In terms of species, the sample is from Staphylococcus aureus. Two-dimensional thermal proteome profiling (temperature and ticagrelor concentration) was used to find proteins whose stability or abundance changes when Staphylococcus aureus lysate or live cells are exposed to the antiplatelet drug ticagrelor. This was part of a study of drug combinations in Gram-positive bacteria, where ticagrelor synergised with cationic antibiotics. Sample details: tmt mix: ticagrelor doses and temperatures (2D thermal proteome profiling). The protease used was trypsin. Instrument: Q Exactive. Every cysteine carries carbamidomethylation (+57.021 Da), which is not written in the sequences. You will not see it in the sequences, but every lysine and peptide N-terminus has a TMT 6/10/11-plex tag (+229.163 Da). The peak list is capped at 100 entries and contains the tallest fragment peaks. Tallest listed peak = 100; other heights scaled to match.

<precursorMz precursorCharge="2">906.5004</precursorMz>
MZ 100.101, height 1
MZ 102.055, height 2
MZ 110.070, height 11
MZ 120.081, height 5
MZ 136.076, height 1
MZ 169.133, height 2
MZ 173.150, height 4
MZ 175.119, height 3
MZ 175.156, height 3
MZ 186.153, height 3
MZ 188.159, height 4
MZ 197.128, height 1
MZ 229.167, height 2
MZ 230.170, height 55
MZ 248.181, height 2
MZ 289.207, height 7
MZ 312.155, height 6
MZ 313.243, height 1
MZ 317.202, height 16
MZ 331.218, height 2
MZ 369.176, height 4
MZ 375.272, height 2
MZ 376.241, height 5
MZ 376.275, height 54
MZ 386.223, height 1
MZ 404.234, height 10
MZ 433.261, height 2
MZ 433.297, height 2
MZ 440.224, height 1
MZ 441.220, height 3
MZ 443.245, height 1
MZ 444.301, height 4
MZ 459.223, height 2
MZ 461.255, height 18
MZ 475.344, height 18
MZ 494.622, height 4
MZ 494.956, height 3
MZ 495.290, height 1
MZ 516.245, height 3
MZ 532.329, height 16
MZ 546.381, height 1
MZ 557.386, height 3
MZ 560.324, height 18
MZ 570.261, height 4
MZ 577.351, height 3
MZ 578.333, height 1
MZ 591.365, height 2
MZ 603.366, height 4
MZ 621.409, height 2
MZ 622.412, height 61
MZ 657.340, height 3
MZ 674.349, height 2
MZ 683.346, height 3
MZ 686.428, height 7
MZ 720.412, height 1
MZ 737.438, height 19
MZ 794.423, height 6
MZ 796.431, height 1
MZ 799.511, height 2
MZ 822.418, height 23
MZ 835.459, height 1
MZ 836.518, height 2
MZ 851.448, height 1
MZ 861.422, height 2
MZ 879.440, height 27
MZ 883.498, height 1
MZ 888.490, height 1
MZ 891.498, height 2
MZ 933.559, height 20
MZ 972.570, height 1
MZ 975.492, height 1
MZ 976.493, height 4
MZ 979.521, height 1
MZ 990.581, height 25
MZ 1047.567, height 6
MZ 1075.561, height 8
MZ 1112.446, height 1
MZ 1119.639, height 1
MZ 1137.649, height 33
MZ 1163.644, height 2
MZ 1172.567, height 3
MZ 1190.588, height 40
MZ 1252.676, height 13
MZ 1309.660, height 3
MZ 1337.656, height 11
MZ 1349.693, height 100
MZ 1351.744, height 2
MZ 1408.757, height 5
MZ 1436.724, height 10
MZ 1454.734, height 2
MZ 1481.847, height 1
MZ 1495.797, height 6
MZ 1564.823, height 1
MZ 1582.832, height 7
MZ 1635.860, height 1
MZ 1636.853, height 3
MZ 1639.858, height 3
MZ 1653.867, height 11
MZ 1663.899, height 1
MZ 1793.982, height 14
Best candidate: SSGVDFGPVDFVK (confidence 99%)
Mods: only the fixed ones; Chemical formula: C78[13C]8H132N16[15N]2O24; Mass error: -0.5 ppm; Share of listed intensity explained: 69%; Bonds covered: 12 of 12; Neutral mass: 1810.986 Da; Residues whose order the peaks leave open: none
Interpreted peaks: 120.081 (imm. F) | 169.133 (int. PV-CO) | 197.128 (int. PV) | 230.170 (cleaved tag) | 289.207 (a1) | 312.155 (int. PVD) | 317.202 (b1) | 369.176 (int. GPVD) | 376.241 (a2) | 376.275 (y1) | 386.223 (b2-H2O) | 404.234 (b2) | 433.261 (a3) | 443.245 (b3-H2O) | 459.223 (int. PVDF) | 461.255 (b3) | 475.344 (y2) | 532.329 (a4) | 560.324 (b4) | 622.412 (y3) | 657.340 (b5-H2O) | 720.412 (y4-NH3) | 737.438 (y4) | 794.423 (a6) | 822.418 (b6) | 851.448 (a7) | 861.422 (b7-H2O) | 879.440 (b7) | 933.559 (y6) | 972.570 (y7-H2O) | 976.493 (b8) | 990.581 (y7) | 1047.567 (a9) | 1075.561 (b9) | 1119.639 (y8-H2O) | 1137.649 (y8) | 1172.567 (b10-H2O) | 1190.588 (b10) | 1252.676 (y9) | 1309.660 (a11) | 1337.656 (b11) | 1351.744 (y10) | 1408.757 (y11) | 1436.724 (b12) | 1495.797 (y12)